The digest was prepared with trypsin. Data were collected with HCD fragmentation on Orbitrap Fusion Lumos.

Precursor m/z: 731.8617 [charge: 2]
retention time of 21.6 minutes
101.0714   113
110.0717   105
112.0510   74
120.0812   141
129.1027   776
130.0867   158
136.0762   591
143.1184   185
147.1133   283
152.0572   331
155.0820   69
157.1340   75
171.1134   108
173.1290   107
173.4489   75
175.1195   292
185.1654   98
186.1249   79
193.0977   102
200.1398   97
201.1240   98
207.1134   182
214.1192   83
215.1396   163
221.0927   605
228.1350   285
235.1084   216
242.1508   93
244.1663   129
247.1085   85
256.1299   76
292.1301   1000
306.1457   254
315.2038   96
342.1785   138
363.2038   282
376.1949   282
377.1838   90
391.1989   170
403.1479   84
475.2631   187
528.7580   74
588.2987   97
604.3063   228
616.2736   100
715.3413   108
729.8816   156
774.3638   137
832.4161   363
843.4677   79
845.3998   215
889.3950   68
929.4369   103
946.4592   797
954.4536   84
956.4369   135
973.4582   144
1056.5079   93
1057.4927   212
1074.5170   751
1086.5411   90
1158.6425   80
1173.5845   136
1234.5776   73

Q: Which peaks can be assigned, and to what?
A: 147.1133 y1; 244.1663 y2; 315.2038 y3; 588.2987 y6; 774.3638 y8; 845.3998 y9; 973.4582 y10; 1086.5411 y11; 235.1084 b2; 306.1457 b3; 377.1838 b4; 129.1027 y1-H2O; 130.0867 y1-NH3; 956.4369 y10-NH3; 207.1134 a2; 214.1192 internal AAA; 101.0714 immonium Q; 136.0762 immonium Y

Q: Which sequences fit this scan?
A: YAAALQAADTGDAPK (prob. 99%)